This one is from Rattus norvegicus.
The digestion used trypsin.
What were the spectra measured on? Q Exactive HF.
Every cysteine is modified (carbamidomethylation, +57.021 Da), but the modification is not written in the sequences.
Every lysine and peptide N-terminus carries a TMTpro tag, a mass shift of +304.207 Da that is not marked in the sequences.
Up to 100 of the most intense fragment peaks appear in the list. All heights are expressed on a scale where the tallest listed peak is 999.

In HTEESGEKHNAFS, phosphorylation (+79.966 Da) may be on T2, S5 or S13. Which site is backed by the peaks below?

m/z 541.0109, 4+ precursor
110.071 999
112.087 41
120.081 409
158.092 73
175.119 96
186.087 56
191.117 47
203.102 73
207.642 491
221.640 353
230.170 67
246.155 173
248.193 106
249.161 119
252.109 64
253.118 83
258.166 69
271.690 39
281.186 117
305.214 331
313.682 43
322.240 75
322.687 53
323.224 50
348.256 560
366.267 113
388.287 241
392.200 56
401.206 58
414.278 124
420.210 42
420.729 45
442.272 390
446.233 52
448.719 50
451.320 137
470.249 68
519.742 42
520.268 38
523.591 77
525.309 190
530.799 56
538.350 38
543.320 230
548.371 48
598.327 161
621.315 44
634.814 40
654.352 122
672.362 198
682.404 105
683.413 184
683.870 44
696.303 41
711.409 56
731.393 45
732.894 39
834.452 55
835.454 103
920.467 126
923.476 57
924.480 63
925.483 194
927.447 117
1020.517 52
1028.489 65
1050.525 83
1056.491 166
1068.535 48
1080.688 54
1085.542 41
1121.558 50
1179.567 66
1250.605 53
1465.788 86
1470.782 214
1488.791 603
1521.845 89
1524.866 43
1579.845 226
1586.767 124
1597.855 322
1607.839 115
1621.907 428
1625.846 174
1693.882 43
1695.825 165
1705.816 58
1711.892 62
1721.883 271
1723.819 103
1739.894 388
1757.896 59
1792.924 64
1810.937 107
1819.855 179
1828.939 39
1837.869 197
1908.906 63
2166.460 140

ion(s): b4(2+) at 401.206, b2 at 543.320 and b3 at 672.362 | fits: S5 | does not fit: T2. The observation of b8 at 1586.767, b9 at 1723.819 and b10 at 1837.869 is consistent with S5 and inconsistent with S13. Site: S5. Peptide: HTEES(ph)GEKHNAFS.

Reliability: 99%
Peak labels:
mz,ion
110.071,H immonium
120.081,F immonium
158.092,NA-CO internal
186.087,NA internal
221.640,b1(2+)
252.109,HN internal
253.118,y2
305.214,whole tag
392.200,b4-H2O(2+)
401.206,b4(2+)
414.278,a1
442.272,b1
525.309,b2-H2O
543.320,b2
654.352,b3-H2O
672.362,b3
927.447,b6-H3PO4
1028.489,b12(2+)
1056.491,b7-H3PO4
1488.791,b8-H3PO4
1586.767,b8
1625.846,b9-H3PO4
1695.825,a9
1705.816,b9-H2O
1723.819,b9
1739.894,b10-H3PO4
1810.937,b11-H3PO4
1819.855,b10-H2O
1837.869,b10
1908.906,b11